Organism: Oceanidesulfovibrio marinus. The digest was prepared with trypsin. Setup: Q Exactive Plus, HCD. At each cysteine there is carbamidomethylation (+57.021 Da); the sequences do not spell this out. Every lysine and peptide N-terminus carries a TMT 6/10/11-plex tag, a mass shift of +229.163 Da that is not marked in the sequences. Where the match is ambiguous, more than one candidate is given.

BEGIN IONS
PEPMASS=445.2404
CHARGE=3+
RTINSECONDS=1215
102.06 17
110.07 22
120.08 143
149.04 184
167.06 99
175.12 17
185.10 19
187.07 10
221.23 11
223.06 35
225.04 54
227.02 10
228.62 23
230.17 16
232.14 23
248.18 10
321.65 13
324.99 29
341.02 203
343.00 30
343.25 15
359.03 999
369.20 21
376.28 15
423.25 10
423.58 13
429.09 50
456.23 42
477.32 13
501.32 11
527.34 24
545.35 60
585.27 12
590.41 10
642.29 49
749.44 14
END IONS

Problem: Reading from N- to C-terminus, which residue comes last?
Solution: Arginine, symbol R.

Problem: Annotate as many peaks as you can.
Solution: y1 (175.12); y2 (232.14); y3 (369.20); y3 2+ (185.10); y4 (456.23); y4 2+ (228.62); y5 (585.27); y6 (642.29); y6 2+ (321.65); b1 (343.25); b3 (545.35); b5 (749.44); b3-H2O (527.34); E immonium (102.06); H immonium (110.07); F immonium (120.08); intact tag (230.17)

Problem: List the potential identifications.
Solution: LTTFGESHGR 99%

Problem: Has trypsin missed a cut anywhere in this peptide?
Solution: None present.